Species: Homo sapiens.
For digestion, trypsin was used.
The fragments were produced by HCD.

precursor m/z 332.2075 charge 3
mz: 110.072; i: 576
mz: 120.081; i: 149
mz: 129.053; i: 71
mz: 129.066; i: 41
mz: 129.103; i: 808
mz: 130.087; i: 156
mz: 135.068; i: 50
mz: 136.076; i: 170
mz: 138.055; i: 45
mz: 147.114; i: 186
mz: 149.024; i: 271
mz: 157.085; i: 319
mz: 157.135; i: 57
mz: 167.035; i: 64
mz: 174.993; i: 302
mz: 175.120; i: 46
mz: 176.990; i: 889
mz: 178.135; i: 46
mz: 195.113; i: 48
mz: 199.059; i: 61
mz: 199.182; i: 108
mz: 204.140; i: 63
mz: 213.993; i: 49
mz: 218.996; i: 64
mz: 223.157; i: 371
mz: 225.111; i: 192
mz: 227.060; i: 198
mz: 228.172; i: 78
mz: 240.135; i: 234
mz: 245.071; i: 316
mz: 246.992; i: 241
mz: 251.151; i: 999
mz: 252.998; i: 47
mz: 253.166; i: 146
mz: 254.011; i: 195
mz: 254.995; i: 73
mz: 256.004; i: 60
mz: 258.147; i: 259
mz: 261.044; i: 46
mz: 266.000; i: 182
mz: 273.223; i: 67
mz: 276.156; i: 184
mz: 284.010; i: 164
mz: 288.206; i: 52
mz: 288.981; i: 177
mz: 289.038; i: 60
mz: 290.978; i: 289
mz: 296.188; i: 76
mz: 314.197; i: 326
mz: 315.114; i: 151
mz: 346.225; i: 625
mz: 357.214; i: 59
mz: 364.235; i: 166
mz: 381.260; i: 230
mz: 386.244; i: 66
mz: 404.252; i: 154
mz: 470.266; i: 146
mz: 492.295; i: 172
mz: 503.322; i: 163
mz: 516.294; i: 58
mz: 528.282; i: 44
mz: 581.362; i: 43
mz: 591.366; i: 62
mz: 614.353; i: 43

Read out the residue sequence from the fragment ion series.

The precursor at m/z 332.2075 with charge 3+ has a neutral mass of 993.601 Da.

The y ladder begins at 19.018 (water plus a proton) and is read from the C-terminus:
y1 147.114: +128.096 = K
y2 276.156: +129.042 = E
y3 404.252: +128.096 = K
y4 503.322: +99.070 = V
Remainder from the last y ion to MH+: 491.29 = an unresolved gap

b series from the N-terminal end, starting value H+ (1.007):
b2 251.151: +250.144 = maybe H + L/I; order not shown
b3 364.235: +113.084 = L/I
b4 492.295: +128.060 = Q
b5 591.366: +99.071 = V
From the last b ion up to MH+ less water: 385.23 = an unresolved gap

Putting the steps together: <250.144>LQVKEK. This is not a full sequence. L stands for leucine or isoleucine, which have the same mass.

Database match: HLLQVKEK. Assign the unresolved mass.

250.144 = HL (calculated 250.143)
Its calculated mass is 993.597 Da, and the precursor gives 993.601.

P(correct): 0.99
Annotation:
110.072: H immonium
129.103: y(1)-H2O
130.087: y(1)-NH3
147.114: y(1)
223.157: a(2)
251.151: b(2)
258.147: y(2)-H2O
276.156: y(2)
296.188: b(5)++
346.225: b(3)-H2O
357.214: int. VKE
364.235: b(3)
386.244: y(3)-H2O
404.252: y(3)
492.295: b(4)
503.322: y(4)
591.366: b(5)
614.353: y(5)-NH3